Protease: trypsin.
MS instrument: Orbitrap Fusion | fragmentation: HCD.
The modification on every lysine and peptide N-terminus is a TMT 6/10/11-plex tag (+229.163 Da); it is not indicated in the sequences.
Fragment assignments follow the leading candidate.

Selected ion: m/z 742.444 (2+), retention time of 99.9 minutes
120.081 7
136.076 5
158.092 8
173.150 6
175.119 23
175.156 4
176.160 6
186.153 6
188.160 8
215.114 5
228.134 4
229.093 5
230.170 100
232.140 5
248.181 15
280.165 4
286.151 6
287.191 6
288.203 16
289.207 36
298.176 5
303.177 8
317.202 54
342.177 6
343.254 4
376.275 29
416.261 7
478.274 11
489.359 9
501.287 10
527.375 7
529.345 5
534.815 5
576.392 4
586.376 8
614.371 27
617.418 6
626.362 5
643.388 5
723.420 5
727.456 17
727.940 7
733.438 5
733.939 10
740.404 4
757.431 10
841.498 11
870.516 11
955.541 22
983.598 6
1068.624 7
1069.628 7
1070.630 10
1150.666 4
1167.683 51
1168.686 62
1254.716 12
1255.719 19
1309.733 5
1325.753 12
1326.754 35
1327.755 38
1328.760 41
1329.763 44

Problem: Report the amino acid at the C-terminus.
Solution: Arginine [R].

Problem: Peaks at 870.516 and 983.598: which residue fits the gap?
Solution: They sit 113.082 apart, and that matches leucine or isoleucine (L/I) (residue mass 113.084).

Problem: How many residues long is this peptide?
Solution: 12 residues in total.

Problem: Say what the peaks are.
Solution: 175.119 = y(1) +R, 232.140 = y(2) +G, 303.177 = y(3) +A, 416.261 = y(4) +L, 529.345 = y(5) +L, 643.388 = y(6) +N, 757.431 = y(7) +N, 870.516 = y(8) +L, 983.598 = y(9) +L, 1070.630 = y(10) +S, 1167.683 = y(11) +P, 317.202 = b(1) +S, 501.287 = b(3) +PS, 614.371 = b(4) +L, 727.456 = b(5) +L, 841.498 = b(6) +N, 955.541 = b(7) +N, 1068.624 = b(8) +L, 158.092 = y(1)-NH3, 215.114 = y(2)-NH3, 286.151 = y(3)-NH3, 626.362 = y(6)-NH3, 740.404 = y(7)-NH3, 1150.666 = y(11)-NH3, 289.207 = a(1), 586.376 = a(4), 733.438 = p-H2O++, 280.165 = internal-PSL-H2O, 298.176 = internal-PSL, 342.177 = internal-LNN, 230.170 = tag ion, 1069.628 = b(8) isotope, 1168.686 = y(11) isotope

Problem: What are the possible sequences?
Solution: SPSLLNNLLAGR [99%]

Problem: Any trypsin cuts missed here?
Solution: Count: 0.

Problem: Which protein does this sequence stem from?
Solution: Protein still life, isoform SIF type 1 (sif, P91621), residues 1078 to 1089.

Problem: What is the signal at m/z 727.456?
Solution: The peak at m/z 727.456 comes from b(5), that is, the first 5 residues (SPSLL), charge 1+.